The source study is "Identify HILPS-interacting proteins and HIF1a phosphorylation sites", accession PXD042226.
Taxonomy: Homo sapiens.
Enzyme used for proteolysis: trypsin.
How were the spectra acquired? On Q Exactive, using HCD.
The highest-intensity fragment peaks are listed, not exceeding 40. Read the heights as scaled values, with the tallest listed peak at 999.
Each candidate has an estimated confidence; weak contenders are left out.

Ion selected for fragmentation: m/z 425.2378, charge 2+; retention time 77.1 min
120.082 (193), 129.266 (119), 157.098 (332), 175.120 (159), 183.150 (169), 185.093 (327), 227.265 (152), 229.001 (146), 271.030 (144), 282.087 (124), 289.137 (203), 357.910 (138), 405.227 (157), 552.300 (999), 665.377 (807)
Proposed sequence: SPIFVMR, probability 0.98
Error: +3.8 ppm
Explained intensity: 76%
Bonds covered: 4 of 6
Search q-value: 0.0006
From protein: Acetyl-CoA carboxylase 1 (ACACA, Q13085)
Position in protein: 344-350
Taxon: Homo sapiens
Neutral mass: 848.461 Da
Stretches of unproven order: S1-P2, V5-M6
Labelled peaks:
mz,ion
120.082,imm. F
157.098,a2
175.120,y1
185.093,b2
289.137,y2-NH3
405.227,y3
552.300,y4
665.377,y5